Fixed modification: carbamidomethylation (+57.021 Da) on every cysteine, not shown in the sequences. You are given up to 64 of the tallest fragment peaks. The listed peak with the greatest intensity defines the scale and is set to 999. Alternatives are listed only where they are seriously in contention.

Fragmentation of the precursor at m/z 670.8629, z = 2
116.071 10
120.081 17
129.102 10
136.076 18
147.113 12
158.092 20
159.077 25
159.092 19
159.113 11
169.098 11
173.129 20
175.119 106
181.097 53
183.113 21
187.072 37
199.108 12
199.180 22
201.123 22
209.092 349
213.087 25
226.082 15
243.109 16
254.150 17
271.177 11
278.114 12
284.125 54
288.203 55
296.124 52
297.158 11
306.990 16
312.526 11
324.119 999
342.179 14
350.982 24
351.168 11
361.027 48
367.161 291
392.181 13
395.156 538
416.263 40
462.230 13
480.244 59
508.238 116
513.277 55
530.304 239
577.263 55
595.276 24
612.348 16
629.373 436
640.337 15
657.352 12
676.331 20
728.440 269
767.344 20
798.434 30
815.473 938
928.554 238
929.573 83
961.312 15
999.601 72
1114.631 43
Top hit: EPDALSVVNQLR (99%)
Modifications: none
Chemical formula: C57H97N17O20
Matched intensity: 82%
Backbone bonds with an ion: 10 of 11
Taxon: Homo sapiens
Measured neutral mass: 1339.711 Da
Marked peaks:
158.092,y1-NH3
159.077,DA-CO internal
173.129,LS-CO internal
175.119,y1
183.113,LS-H2O internal
187.072,DA internal
199.108,a2
201.123,LS internal
209.092,b2-H2O
213.087,PD internal
243.109,NQ internal
271.177,y2-NH3
284.125,PDA internal
288.203,y2
324.119,b3-H2O
342.179,VNQ internal
395.156,b4-H2O
416.263,y3
508.238,b5-H2O
513.277,y4-NH3
530.304,y4
595.276,b6-H2O
612.348,y5-NH3
629.373,y5
728.440,y6
815.473,y7
928.554,y8
999.601,y9
1114.631,y10

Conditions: Sample: Homo sapiens. Tandem mass spectra were obtained by HCD.